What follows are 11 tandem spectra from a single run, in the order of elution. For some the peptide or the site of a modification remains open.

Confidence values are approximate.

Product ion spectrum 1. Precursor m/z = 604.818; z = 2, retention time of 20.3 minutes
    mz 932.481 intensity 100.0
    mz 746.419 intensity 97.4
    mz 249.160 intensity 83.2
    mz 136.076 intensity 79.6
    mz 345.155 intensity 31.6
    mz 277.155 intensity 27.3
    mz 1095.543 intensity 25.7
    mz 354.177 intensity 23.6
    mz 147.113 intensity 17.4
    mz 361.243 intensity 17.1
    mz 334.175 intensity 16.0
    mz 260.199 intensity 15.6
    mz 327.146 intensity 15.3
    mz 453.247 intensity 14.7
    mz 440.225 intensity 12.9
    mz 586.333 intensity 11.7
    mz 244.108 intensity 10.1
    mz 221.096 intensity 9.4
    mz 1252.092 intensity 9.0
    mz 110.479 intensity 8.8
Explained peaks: 147.113 y1 +K; 746.419 y6; 932.481 y8 +GE; 1095.543 y9 +Y; 277.155 b2 +LY; 334.175 b3 +G; 249.160 a2; 354.177 internal-PQQ; 453.247 internal-PQQV; 136.076 imm(Y)
Possible peptides:
1. LYGEPQQVFK [99%]

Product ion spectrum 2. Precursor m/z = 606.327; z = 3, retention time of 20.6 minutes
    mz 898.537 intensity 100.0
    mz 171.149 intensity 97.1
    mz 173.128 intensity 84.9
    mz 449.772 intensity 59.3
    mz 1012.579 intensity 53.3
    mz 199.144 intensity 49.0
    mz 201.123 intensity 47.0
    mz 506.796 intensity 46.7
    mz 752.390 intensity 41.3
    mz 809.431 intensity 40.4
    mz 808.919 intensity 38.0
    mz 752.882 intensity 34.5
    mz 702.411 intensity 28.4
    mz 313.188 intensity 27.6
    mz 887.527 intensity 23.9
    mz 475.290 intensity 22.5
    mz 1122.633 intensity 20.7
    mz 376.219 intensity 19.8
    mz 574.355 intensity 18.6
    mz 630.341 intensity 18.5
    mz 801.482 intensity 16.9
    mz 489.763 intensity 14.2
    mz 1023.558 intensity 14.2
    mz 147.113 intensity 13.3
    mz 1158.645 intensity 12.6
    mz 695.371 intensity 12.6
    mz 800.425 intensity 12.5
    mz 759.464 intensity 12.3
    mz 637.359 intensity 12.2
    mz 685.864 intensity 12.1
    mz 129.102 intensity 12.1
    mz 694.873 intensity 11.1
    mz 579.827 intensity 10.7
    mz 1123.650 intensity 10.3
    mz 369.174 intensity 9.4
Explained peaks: 147.113 y1 +K; 759.464 y7; 887.527 y9 +GA; 1158.645 y12 +GDV; 579.827 y12^2; 630.341 y13^2 +T; 694.873 y14^2 +E; 752.390 y15^2 +D; 808.919 y16^2 +L; 201.123 b2 +SL; 129.102 y1-H2O; 685.864 y14-H2O^2; 800.425 y16-NH3^2; 173.128 a2; 695.371 y14^2 isotope
Possible peptides:
1. SLLDETGDVGAAVEKGKK [90%]
Probably co-isolated: VVNPVQVVTQK (2+, m/z 605.86): 199.144 b2; 313.188 b3; 376.219 y3; 475.290 y4; 574.355 y5; 702.411 y6; 801.482 y7; 898.537 y8; 1012.579 y9

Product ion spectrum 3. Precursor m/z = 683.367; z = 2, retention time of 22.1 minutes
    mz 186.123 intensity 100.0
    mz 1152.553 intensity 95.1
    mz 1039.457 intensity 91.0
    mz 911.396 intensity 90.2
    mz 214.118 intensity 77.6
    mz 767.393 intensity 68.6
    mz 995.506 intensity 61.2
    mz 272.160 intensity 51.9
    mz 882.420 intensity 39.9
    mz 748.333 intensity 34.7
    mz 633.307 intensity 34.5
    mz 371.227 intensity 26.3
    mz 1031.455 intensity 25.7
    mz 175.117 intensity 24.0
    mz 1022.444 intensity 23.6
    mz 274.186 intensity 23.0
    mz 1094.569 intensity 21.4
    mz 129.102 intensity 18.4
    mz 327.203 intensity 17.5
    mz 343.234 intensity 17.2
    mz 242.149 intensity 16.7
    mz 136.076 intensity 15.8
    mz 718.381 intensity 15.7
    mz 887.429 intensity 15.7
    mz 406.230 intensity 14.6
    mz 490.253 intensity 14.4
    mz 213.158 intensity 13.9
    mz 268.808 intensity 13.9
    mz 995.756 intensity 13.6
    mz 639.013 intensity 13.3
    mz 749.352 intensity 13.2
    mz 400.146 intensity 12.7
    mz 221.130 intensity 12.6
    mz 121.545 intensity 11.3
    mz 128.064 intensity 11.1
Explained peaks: 406.230 y4; 767.393 y7 +PTY; 882.420 y8 +D; 995.506 y9 +I; 1094.569 y10 +V; 272.160 b3 +TGL; 371.227 b4 +V; 129.102 y1-H2O; 343.234 a4; 136.076 imm(Y)
Possible peptides:
1. TGLVIDPTYSATK [90%]

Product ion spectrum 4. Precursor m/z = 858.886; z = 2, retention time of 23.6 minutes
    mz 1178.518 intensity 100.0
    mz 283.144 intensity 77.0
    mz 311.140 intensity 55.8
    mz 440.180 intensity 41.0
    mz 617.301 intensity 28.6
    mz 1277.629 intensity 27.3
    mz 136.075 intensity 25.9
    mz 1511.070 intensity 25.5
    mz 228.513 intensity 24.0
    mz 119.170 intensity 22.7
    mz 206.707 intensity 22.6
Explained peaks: 617.301 y6; 1178.518 y12; 311.140 b2 +YF; 440.180 b3 +E; 283.144 a2; 136.075 imm(Y)
Possible peptides:
1. YFEVGSCSNLGDAQAR [90%]

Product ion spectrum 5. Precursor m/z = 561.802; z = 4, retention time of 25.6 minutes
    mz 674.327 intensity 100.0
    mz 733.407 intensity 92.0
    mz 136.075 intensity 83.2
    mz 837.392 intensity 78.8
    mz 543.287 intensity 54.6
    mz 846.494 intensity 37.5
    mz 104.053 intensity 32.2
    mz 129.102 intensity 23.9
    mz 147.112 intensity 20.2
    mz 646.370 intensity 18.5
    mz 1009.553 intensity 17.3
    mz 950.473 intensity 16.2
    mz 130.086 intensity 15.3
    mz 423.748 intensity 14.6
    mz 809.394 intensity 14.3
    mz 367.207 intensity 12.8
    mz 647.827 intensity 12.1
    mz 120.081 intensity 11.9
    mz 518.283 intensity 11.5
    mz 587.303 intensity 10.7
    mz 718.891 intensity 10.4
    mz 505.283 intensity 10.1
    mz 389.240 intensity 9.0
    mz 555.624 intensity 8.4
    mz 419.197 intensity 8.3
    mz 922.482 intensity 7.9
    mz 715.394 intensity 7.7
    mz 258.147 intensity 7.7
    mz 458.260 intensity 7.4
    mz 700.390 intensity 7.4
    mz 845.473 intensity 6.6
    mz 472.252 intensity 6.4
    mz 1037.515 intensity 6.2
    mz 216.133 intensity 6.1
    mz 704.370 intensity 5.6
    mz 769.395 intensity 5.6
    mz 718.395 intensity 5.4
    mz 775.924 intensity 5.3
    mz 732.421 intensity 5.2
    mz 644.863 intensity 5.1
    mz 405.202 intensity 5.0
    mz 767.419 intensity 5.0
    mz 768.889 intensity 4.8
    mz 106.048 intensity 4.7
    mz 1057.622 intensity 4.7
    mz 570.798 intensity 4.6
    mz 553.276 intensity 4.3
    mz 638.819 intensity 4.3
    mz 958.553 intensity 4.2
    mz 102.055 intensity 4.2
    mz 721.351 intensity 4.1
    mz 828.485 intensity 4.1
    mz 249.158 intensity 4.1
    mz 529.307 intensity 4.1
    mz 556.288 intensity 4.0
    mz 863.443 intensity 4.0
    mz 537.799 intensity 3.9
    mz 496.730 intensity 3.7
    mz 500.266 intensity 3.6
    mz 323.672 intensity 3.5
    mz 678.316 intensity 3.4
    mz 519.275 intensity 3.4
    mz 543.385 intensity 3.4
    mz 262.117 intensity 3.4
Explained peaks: 147.112 y1 +K; 845.473 y7; 958.553 y8 +I; 1057.622 y9 +V; 129.102 y1-H2O; 130.086 y1-NH3; 678.316 b7-H2O; 102.055 imm(E); 120.081 imm(F)
Possible peptides:
1. TVHGAETFASSVVINDEVIKK [60%]
Probably co-isolated: TRDVAMYISKELEK (3+, m/z 561.63): 389.240 y3; 472.252 b4; 518.283 y4; 543.287 b5; 674.327 b6; 733.407 y6; 837.392 b7; 846.494 y7; 950.473 b8; 1009.553 y8

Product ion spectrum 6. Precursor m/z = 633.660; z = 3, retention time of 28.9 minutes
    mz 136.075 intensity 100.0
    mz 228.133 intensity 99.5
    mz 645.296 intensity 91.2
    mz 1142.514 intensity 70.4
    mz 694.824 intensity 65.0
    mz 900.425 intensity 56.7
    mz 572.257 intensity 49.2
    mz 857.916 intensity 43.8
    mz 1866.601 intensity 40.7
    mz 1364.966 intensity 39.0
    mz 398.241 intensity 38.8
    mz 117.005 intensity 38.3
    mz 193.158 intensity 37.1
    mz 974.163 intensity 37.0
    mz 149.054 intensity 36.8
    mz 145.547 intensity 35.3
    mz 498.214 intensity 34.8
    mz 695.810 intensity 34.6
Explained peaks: 900.425 y8; 1142.514 y11 +GGQ; 645.296 y12^2 +F; 694.824 y13^2 +V; 228.133 b2 +IN; 398.241 b4 +LG
Possible peptides:
1. INLGIVFGGQSGEHEVSR [90%]

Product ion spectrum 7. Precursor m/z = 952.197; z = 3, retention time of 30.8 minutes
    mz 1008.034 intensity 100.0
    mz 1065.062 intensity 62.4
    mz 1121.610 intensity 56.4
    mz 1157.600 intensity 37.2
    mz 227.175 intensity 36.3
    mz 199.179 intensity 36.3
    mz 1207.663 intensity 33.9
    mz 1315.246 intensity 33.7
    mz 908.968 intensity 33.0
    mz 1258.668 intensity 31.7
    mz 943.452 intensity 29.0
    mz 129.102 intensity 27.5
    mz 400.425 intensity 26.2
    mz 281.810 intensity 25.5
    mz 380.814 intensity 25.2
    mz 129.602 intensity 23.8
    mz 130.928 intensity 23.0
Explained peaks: 908.968 y19^2; 1008.034 y21^2 +PT; 1065.062 y22^2 +N; 1121.610 y23^2 +I; 1207.663 y25^2 +TA; 227.175 b2 +LI; 129.102 y1-H2O; 199.179 a2
Possible peptides:
1. LILTTAINPTPAGEGKTTTTIGVADALSK [60%]

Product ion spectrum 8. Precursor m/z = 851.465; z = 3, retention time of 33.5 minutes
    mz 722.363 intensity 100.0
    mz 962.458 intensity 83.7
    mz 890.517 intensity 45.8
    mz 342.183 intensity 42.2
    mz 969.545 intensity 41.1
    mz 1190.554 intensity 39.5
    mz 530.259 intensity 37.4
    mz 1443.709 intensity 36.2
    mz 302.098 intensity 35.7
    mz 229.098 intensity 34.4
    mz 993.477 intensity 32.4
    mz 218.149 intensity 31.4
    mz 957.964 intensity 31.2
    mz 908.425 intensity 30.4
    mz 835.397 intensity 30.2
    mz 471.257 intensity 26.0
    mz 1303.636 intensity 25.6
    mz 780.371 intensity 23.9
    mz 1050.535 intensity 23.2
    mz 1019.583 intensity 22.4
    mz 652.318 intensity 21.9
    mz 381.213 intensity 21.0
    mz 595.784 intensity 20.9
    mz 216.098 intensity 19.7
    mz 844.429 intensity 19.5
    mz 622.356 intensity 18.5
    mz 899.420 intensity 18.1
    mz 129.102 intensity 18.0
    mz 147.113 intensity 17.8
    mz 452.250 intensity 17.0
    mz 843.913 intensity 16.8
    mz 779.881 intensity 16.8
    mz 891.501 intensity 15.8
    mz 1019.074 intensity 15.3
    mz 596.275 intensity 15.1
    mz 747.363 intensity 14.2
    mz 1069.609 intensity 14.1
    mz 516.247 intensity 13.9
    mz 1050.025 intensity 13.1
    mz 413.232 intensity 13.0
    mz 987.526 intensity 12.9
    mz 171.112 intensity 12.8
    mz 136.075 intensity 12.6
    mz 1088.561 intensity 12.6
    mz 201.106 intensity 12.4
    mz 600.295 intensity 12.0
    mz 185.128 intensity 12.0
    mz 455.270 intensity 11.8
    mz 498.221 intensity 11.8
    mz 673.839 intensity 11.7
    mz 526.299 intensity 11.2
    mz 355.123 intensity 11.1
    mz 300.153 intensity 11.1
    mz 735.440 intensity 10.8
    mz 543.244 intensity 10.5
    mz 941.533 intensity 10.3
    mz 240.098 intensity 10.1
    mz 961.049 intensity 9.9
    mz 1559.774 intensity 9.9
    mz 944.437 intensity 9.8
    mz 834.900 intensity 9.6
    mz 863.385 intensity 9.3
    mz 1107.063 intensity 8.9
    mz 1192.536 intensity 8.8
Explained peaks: 147.113 y1 +K; 218.149 y2 +A; 890.517 y17^2; 969.545 y19^2 +GT; 1019.074 y20^2 +V; 1069.609 y21^2 +T; 302.098 b3 +DGE; 129.102 y1-H2O; 498.221 b5-H2O; 1050.535 b11-H2O; 1019.583 y20^2 isotope
Possible peptides:
1. DGELTVGTPVVENAVVKGEVLEVAK [90%]
Probably co-isolated: SQFEKGEGVPMLIAVEQDPSGNTHDIGLAYAK (4+, m/z 851.17): 216.098 b2; 381.213 y3; 452.250 y4; 622.356 y6; 735.440 y7; 863.385 b8; 962.458 b9; 987.526 y9; 1190.554 b11; 1303.636 b12

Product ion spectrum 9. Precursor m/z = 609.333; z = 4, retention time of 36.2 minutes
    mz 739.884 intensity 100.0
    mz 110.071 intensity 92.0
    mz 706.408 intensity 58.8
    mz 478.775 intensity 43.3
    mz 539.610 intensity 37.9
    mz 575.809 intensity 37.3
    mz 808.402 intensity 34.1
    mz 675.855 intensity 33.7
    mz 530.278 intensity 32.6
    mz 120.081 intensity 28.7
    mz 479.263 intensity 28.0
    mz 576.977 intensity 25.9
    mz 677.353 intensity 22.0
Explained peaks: 706.408 y6; 478.775 y8^2 +HI; 575.809 b10^2; 675.855 b12^2 +AE; 739.884 b13^2 +Q; 808.402 b14^2 +H; 576.977 b15^3 +I; 110.071 imm(H); 120.081 imm(F)
Possible peptides:
1. LRTLGLTEHEAEQHIIEGFLK [90%]

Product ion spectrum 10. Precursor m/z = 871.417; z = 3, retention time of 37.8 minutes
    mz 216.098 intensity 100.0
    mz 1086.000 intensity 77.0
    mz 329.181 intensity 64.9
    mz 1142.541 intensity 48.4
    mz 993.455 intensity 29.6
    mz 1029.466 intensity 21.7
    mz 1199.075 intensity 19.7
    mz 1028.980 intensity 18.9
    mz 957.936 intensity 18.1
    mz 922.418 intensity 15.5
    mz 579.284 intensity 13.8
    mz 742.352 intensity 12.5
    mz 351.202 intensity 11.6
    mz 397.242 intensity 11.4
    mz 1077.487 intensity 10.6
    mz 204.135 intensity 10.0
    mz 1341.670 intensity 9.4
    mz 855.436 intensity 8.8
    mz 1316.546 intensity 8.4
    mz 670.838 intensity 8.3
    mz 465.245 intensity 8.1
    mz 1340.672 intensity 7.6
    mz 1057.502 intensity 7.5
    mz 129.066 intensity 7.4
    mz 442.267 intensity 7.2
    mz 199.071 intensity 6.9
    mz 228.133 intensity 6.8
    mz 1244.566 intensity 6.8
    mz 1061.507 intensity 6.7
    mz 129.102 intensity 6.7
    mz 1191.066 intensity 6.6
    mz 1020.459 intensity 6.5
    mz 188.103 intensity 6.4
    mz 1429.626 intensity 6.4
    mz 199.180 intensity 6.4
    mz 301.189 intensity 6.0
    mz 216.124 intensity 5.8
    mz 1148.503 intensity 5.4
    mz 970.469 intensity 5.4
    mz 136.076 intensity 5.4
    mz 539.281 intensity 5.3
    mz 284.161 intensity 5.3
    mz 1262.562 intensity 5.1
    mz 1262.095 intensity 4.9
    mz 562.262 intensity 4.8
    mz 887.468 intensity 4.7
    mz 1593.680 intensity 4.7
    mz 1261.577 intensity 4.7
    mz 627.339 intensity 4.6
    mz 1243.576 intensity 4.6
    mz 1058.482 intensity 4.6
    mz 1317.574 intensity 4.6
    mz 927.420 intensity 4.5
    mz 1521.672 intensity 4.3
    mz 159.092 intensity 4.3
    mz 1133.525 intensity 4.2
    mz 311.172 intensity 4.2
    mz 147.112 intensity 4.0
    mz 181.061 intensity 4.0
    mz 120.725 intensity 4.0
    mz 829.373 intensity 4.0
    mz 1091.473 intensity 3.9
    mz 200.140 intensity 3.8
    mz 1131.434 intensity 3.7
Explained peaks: 147.112 y1 +K; 204.135 y2 +G; 351.202 y3 +F; 465.245 y4 +N; 579.284 y5 +N; 742.352 y6 +Y; 855.436 y7 +L; 970.469 y8 +D; 1057.502 y9 +S; 1243.576 y10 +W; 829.373 y13^2 +REE; 922.418 y15^2 +GE; 957.936 y16^2 +A; 993.455 y17^2 +A; 1028.980 y18^2 +A; 1086.000 y19^2 +N; 1142.541 y20^2 +I; 1199.075 y21^2 +L; 216.098 b2 +TN; 329.181 b3 +L; 442.267 b4 +I; 627.339 b6 +NA; 129.102 y1-H2O; 562.262 y5-NH3; 1020.459 y18-NH3^2; 1077.487 y19-NH3^2; 1133.525 y20-H2O^2; 199.071 b2-NH3; 311.172 b3-H2O; 539.281 b5-NH3; 188.103 a2; 301.189 a3; 129.066 internal-AG; 200.140 internal-NL-CO; 228.133 internal-NL; 136.076 imm(Y); 159.092 imm(W)
Possible peptides:
1. TNLINAAAGEREEWSDLYNNFGK [99%]

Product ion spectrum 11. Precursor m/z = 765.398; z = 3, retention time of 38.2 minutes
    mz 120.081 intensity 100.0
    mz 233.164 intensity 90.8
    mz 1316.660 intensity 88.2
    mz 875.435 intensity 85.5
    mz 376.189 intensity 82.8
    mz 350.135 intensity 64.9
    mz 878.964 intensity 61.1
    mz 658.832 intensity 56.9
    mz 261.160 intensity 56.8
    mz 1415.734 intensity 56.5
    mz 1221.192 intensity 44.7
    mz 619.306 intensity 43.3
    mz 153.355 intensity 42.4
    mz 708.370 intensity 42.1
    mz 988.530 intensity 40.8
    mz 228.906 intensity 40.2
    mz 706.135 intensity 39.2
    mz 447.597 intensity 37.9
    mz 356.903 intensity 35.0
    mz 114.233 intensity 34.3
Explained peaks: 875.435 y8; 988.530 y9 +L; 1316.660 y13; 658.832 y13^2; 1415.734 y14 +V; 708.370 y14^2; 261.160 b2 +FL; 376.189 b3 +D; 233.164 a2; 350.135 internal-DYA; 120.081 imm(F)
Possible peptides:
1. FLDYALGVVGGDVLATGHYAQK [90%]

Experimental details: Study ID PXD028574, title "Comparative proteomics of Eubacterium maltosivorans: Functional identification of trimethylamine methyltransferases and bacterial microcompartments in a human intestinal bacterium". The sample derives from Eubacterium maltosivorans. Eubacterium maltosivorans, a human gut bacterium, was grown on different quaternary amines (carnitine, choline, betaine) and a further condition to identify proteins such as trimethylamine methyltransferases and bacterial microcompartment proteins involved in their degradation. Each condition was done in two biological replicates and analysed by shotgun proteomics. The sample: material: cells; medium: basal medium with 2.5 g/L peptone and 2.5 g/L yeast extract; time: late exponential phase. Peptides were produced with trypsin as the protease. The spectra come from Orbitrap Exploris 480, and fragmentation was by HCD.